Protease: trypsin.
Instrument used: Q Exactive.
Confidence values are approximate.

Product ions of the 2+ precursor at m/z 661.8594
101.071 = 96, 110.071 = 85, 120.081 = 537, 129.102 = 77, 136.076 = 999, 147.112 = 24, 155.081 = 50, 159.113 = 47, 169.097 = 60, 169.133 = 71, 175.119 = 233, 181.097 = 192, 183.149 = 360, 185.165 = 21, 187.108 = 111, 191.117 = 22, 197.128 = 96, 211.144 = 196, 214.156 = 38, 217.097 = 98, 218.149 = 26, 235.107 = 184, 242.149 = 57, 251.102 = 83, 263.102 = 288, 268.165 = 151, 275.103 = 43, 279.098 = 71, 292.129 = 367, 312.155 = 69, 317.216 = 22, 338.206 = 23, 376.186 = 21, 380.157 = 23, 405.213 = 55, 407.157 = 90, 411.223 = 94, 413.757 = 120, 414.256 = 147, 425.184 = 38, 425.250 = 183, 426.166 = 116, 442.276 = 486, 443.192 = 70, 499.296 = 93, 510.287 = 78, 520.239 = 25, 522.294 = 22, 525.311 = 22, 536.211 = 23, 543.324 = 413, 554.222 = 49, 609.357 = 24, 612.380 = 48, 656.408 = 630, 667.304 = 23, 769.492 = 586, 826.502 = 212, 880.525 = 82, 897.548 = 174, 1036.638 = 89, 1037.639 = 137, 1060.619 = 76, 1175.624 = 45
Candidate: FDYQLLTPGLR, probability 99%
Formula: C62H95N15O17 | Matched intensity: 68% | Cleavages seen: 7 of 10 | Residues whose order the peaks leave open: F1-D2, P8-L10
Peak labels: 136.076 -> Y immonium, 656.408 -> y6, 769.492 -> y7, 120.081 -> F immonium, 442.276 -> y4, 543.324 -> y5, 292.129 -> int. YQ, 263.102 -> b2, 175.119 -> y1, 235.107 -> a2, 425.250 -> y4-NH3, 897.548 -> y8, 268.165 -> int. PGL, 426.166 -> b3, 101.071 -> Q immonium, 407.157 -> int. DYQ, 251.102 -> int. DY-CO, 880.525 -> y8-NH3, 1060.619 -> y9, 279.098 -> int. DY, 242.149 -> int. QL, 405.213 -> int. YQL, 155.081 -> int. PG, 554.222 -> b4, 214.156 -> int. QL-CO, 520.239 -> int. DYQL, 667.304 -> b5, 536.211 -> b4-H2O, 522.294 -> y9-NH3++, 525.311 -> y5-H2O